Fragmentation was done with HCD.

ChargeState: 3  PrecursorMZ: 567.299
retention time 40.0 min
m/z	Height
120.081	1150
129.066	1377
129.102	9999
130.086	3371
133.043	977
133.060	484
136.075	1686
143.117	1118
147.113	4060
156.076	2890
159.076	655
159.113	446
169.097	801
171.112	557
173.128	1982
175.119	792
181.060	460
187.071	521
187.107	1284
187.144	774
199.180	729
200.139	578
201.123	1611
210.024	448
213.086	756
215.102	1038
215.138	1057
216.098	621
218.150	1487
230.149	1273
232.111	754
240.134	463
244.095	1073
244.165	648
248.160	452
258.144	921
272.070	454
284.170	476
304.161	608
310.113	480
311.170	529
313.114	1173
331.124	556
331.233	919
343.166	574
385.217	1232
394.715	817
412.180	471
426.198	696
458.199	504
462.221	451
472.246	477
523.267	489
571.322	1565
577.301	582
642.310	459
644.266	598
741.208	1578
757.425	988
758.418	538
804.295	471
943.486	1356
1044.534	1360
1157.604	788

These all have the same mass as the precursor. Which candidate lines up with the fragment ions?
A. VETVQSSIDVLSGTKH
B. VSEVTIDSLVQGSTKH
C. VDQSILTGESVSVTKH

The peptide is VDQSILTGESVSVTKH (C). Number of matched b and y ions: 3 for A, 5 for B and 11 for C.

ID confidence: very strong
Explained peaks:
y1 156.076
a2 187.107
b2 215.102
y2 284.170
internal DQS-H2O 313.114
internal DQS 331.124
b3 343.166
y3 385.217
b4-H2O 412.180
y9²⁺ 472.246
y5 571.322
y7 757.425
b9 943.486
y10 1044.534
y11 1157.604